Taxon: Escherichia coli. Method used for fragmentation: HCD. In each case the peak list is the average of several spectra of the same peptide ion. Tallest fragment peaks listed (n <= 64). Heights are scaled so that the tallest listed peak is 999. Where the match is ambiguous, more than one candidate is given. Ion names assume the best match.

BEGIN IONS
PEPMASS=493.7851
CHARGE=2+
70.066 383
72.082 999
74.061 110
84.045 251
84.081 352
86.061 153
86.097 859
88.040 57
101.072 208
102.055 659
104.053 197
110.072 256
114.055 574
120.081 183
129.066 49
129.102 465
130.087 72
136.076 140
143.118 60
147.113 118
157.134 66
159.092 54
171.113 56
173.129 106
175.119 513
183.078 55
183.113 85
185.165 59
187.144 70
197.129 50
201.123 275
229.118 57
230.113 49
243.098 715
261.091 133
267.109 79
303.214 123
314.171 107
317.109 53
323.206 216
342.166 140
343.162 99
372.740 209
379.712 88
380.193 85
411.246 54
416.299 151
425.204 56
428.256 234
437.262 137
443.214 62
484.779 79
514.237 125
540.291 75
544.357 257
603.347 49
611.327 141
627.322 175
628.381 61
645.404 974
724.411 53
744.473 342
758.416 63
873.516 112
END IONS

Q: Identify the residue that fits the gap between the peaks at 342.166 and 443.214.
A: The spacing of 101.048 matches threonine (T), whose residue mass is 101.048.

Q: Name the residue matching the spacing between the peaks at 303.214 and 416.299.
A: The peaks are 113.085 apart, matching leucine or isoleucine (L/I) with residue mass 113.084.

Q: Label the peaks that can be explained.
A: 175.119 is y1, 303.214 is y2, 416.299 is y3, 544.357 is y4, 645.404 is y5, 323.206 is y5 2+, 744.473 is y6, 372.740 is y6 2+, 873.516 is y7, 437.262 is y7 2+, 114.055 is b1, 243.098 is b2, 342.166 is b3, 443.214 is b4, 628.381 is y5-NH3, 428.256 is y7-H2O 2+, 425.204 is b4-H2O, 86.061 is a1, 314.171 is a3, 484.779 is precursor-H2O 2+, 173.129 is internal-VT-CO, 183.113 is internal-VT-H2O, 201.123 is internal-VT, 229.118 is internal-EV, 230.113 is internal-TQ, 72.082 is V immonium, 74.061 is T immonium, 84.045 is E-H2O immonium, 84.081 is K-NH3 immonium, 86.097 is L/I immonium, 101.072 is Q immonium, 102.055 is E immonium

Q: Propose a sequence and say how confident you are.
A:
1. [Acetyl]-AEVTQLKR, probability 99%